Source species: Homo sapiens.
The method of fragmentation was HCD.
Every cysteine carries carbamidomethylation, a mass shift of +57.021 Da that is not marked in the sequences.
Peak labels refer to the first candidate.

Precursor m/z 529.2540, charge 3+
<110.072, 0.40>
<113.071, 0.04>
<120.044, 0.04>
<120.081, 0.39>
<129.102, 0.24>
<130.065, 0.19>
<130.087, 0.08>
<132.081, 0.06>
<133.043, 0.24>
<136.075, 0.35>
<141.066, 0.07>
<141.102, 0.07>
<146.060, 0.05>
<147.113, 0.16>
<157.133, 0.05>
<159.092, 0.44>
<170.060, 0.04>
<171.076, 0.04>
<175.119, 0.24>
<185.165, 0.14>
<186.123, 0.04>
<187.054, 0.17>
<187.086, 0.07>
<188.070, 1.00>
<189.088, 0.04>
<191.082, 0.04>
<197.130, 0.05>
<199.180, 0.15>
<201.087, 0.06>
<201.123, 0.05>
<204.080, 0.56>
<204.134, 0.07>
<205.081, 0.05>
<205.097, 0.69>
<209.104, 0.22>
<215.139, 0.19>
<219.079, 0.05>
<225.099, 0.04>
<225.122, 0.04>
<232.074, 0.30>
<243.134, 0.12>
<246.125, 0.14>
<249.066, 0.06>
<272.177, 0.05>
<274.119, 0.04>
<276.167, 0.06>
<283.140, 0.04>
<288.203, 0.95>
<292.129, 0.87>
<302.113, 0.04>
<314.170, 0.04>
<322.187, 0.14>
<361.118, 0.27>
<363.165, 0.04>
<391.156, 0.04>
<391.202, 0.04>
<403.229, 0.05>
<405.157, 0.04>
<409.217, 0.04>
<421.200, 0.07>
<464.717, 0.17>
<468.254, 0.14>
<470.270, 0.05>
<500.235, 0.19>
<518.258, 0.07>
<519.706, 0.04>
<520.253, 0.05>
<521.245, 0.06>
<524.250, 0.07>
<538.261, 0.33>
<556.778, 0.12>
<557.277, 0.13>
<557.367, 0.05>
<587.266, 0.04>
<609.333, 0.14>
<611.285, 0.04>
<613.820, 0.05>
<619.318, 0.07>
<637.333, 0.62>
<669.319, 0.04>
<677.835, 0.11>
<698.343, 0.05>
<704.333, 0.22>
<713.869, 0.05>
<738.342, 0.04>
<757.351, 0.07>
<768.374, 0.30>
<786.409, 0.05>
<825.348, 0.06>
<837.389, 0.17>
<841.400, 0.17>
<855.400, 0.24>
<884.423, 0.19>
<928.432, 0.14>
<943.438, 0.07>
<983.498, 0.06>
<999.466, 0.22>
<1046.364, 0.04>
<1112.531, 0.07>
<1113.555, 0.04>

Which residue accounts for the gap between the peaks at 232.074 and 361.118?
The match is glutamate (E): gap 129.044, residue mass 129.043.

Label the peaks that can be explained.
y2 288.203
a2 204.080
W immonium 159.092
H immonium 110.072
b2 232.074
b3 361.118
y1 175.119
a1 133.043
y5 704.333
y8 999.466
y8²⁺ 500.235
y7²⁺ 464.717
y6 841.400
y7 928.432
y9²⁺ iso1 557.277
y9²⁺ 556.778
y11²⁺ 677.835
y4 518.258
y9 1112.531
y6²⁺ 421.200
y3 403.229
y10³⁺ 409.217
y11-NH3²⁺ 669.319
int AEI 314.170

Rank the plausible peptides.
{"CAEIIASHWDDLR": "99%"}